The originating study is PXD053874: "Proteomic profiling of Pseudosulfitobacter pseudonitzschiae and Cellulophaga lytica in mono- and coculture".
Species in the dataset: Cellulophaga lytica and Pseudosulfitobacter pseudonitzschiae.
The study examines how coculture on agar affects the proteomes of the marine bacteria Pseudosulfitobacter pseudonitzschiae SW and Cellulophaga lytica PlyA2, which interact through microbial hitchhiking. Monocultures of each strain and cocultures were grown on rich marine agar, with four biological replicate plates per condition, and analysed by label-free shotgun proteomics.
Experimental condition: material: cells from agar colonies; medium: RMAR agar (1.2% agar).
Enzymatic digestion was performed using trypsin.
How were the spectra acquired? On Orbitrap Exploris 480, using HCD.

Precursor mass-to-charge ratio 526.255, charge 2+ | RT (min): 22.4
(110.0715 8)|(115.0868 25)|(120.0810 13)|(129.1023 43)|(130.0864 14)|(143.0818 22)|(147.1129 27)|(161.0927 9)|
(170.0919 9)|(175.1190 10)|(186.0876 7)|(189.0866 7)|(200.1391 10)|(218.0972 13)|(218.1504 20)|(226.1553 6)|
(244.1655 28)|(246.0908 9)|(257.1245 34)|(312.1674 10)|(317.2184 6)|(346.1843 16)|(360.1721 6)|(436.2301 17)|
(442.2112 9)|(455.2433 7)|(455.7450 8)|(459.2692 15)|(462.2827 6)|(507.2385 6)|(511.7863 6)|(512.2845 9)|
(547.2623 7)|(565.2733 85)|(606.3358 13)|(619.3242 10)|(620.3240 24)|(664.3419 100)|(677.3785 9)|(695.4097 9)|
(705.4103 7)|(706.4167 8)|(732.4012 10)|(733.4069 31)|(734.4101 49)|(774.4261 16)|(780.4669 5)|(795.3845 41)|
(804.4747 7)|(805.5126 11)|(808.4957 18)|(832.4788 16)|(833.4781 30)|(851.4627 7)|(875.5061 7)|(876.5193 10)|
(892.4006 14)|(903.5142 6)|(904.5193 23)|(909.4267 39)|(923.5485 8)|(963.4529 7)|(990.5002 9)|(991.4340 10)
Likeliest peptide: AANMVENFR, 99%
Calculated monoisotopic mass: 1050.4917 Da
Explained intensity: 38%
Backbone bonds with an ion: 6 of 8
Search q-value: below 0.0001
From protein: Chloramphenicol acetyltransferase (Celly_2361, F0RGX5)
Residues: 61-69
Residues whose order the peaks leave open: N7-F8
Fragment assignments: y1 175.1190 | y3 436.2301 | y4 565.2733 | y5 664.3419 | y6 795.3845 | y7 909.4267 | b2 143.0818 | b3 257.1245 | y4-H2O 547.2623 | y7-NH3 892.4006 | a2 115.0868 | immonium F 120.0810
Probably mixed in: TSVVAKDTPAFIGNR (3+, m/z 525.96): b2 189.0866 | y3 346.1843 | y4 459.2692 | y5 606.3358 | y6 677.3785 | y7 774.4261 | y9 990.5002